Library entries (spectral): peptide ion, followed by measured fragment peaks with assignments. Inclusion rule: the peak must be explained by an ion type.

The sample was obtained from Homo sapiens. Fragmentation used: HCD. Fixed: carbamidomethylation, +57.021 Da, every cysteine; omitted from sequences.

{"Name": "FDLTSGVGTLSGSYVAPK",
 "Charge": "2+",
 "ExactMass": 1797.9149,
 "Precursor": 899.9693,
 "m_z": [120.080,129.102,136.075,147.113,187.144,197.128,201.123,215.139,226.155,229.118,235.107,244.165,263.102,312.155,315.202,330.166,345.178,376.186,414.270,459.223,477.235,577.331,603.278,621.287,664.366,721.390,808.420,921.504,1022.548,1061.559,1079.572,1178.640,1235.663,1322.692,1423.749],
 "intensity": [46.4,30.5,16.5,18.6,12.9,9.1,13.4,22.8,14.6,10.8,26.7,100.0,85.7,21.6,67.0,14.7,12.8,23.4,17.3,21.1,12.4,11.5,16.9,12.4,11.0,23.7,42.2,18.4,17.2,11.8,90.7,17.3,27.1,38.4,14.5],
 "assignment": ["Imm-F","y(1)-H2O","Imm-Y","y(1)","internal LT-CO","internal LT-H2O","internal LS","internal LT","y(2)-H2O","internal DL","a(2)","y(2)","b(2)","internal DLT-H2O","y(3)","internal DLT","internal TSGV","b(3)","y(4)","b(4)-H2O","b(4)","y(5)","b(6)-H2O","b(6)","y(6)","y(7)","y(8)","y(9)","y(10)","y(11)-H2O","y(11)","y(12)","y(13)","y(14)","y(15)"]}
Posterior probability: 99%